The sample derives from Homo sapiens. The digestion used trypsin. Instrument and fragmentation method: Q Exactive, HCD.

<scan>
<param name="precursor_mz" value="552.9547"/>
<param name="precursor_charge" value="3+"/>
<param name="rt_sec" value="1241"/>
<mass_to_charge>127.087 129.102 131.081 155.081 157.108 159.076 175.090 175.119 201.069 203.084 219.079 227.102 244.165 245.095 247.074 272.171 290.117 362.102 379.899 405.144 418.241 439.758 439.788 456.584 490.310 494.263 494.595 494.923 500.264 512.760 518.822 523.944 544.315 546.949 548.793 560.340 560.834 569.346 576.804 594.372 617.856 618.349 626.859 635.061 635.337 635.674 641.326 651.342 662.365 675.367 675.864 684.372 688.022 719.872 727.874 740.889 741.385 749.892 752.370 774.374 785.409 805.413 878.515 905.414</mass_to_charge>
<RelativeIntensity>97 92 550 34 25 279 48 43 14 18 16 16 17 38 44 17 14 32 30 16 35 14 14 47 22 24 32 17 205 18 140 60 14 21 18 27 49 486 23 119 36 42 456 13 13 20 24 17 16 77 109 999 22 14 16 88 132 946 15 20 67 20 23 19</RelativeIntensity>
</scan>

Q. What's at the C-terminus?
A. Arginine (R)

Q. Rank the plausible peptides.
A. SAMDDTGTKRPPKPR
P(correct): 99%

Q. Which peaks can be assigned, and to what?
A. a2 at 131.081 | y1-H2O at 157.108 | b2 at 159.076 | int AM-CO at 175.090 | y1 at 175.119 | int AM at 203.084 | int MD-CO at 219.079 | int MD at 247.074 | y2 at 272.171 | b3 at 290.117 | int MDD at 362.102 | b4 at 405.144 | y7++ at 439.788 | y12+++ at 456.584 | y8++ at 490.310 | y13+++ at 500.264 | y9++ at 518.822 | y14+++ at 523.944 | p-H2O+++ at 546.949 | y10-H2O++ at 560.340 | y10-NH3++ at 560.834 | y10++ at 569.346 | y5 at 594.372 | y11-H2O++ at 617.856 | y11-NH3++ at 618.349 | y11++ at 626.859 | y12-H2O++ at 675.367 | y12-NH3++ at 675.864 | y12++ at 684.372 | y13-H2O++ at 740.889 | y13-NH3++ at 741.385 | y13++ at 749.892 | y14++ at 785.409